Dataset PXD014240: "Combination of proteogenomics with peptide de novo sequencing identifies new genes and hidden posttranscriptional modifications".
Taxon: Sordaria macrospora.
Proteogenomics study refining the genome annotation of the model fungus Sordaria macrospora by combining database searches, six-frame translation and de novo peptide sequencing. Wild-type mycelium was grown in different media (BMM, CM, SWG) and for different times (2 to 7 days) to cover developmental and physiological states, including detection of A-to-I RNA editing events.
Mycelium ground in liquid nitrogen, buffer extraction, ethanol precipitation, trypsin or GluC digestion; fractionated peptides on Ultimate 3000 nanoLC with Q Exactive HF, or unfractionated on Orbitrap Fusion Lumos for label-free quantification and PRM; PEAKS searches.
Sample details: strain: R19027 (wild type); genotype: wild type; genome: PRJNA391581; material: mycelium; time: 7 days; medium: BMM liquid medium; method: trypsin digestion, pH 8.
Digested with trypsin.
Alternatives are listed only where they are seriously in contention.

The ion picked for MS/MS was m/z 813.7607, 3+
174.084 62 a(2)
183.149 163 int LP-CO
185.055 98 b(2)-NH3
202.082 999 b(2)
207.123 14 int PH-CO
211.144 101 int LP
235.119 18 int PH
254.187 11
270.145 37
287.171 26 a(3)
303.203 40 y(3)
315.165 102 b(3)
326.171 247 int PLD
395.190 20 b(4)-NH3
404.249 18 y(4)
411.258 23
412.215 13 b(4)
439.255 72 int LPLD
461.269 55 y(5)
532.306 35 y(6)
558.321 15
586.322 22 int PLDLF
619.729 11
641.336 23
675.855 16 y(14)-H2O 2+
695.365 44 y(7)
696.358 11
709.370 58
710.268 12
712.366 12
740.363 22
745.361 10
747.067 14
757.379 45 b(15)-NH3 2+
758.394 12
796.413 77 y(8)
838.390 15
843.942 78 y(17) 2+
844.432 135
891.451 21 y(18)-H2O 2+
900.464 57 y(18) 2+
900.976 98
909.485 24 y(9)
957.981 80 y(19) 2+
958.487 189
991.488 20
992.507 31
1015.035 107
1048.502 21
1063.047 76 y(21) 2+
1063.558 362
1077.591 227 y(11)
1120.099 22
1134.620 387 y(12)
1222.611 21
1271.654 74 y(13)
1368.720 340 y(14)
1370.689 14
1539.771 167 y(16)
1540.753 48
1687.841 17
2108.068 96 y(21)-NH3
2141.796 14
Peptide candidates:
1. SNLPLDLFGNPHGPALTYAGTGVK (99%)
Monoisotopic mass: 2438.2594 Da
Error: +0.4 ppm
Matched intensity: 74%
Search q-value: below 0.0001
Protein's organism: Sordaria macrospora
Measured neutral mass: 2438.260 Da
Stretches of unproven order: S1-N2, G9-N10, P14-A15, G22-K24